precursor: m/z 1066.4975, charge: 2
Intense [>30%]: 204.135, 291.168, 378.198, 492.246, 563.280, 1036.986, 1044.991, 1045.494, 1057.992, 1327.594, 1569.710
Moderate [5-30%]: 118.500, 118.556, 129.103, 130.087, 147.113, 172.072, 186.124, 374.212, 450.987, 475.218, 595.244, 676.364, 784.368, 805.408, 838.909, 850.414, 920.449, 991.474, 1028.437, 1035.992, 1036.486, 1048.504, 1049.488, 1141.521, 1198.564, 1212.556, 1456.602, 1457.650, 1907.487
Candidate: [+43.0058]-QAQQERDELADEIANSSGK, probability 0.80
Observed mass: 2130.980 Da
Peak identities: 1057.992 is parent-NH3(2+) | 563.280 is y6 | 492.246 is y5 | 378.198 is y4 | 291.168 is y3 | 1327.594 is b11 | 204.135 is y2 | 1569.710 is b13 | 129.103 is y1-H2O | 805.408 is y8 | 1028.437 is b8 | 1212.556 is b10 | 147.113 is y1 | 172.072 is b1 | 1456.602 is b12 | 676.364 is y7 | 1141.521 is b9 | 186.124 is y2-H2O | 991.474 is y10 | 475.218 is y5-NH3 | 130.087 is y1-NH3 | 784.368 is b6 | 920.449 is y9

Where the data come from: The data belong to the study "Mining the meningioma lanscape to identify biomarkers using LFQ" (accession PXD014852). The specimen is from Homo sapiens. Sample conditions: material: brain tumor tissue; clinical group: meningioma. The digest was prepared with trypsin. The spectra come from Q Exactive, and fragmentation was by HCD.